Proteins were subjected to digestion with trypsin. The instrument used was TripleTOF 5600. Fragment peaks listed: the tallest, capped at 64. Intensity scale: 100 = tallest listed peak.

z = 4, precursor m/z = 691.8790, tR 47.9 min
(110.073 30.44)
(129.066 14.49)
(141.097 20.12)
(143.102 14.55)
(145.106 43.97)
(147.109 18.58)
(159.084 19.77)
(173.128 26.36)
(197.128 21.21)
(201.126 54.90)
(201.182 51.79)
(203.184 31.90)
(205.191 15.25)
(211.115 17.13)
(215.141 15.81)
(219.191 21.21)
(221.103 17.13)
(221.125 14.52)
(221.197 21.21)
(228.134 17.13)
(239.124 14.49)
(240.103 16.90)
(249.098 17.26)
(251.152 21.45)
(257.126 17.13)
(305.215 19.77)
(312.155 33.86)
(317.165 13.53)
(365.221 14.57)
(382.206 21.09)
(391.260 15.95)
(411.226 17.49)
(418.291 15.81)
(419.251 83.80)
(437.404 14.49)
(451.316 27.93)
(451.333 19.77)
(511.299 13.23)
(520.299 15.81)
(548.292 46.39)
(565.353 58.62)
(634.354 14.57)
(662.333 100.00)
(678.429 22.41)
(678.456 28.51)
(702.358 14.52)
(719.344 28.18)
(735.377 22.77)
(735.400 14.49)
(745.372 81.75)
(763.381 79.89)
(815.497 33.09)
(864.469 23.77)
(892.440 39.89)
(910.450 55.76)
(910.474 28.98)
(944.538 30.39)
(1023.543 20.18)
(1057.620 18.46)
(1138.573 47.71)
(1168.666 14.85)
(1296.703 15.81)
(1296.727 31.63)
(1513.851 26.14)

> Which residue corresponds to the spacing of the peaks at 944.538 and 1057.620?
The peaks are 113.082 apart, matching leucine or isoleucine (L/I) with residue mass 113.084.

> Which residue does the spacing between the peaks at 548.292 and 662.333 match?
The residue mass of asparagine (N) is 114.043, which matches the gap of 114.041.

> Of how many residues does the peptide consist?
Its length is 18 residues.

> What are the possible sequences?
[iTRAQ8plex]-NENTFLDLTVQQIEHLNK[iTRAQ8plex], probability 99%

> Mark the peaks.
mz,ion
228.134,internal VQ
391.260,a1
419.251,b1
451.316,y1
520.299,a2
548.292,b2
565.353,y2
662.333,b3
745.372,b4-H2O
763.381,b4
815.497,y4
892.440,b5-H2O
910.450,b5
944.538,y5
1057.620,y6
1296.703,y8-NH3
1513.851,y10

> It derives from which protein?
UTP--glucose-1-phosphate uridylyltransferase (Ugp2, Q91ZJ5), residues 134 to 151.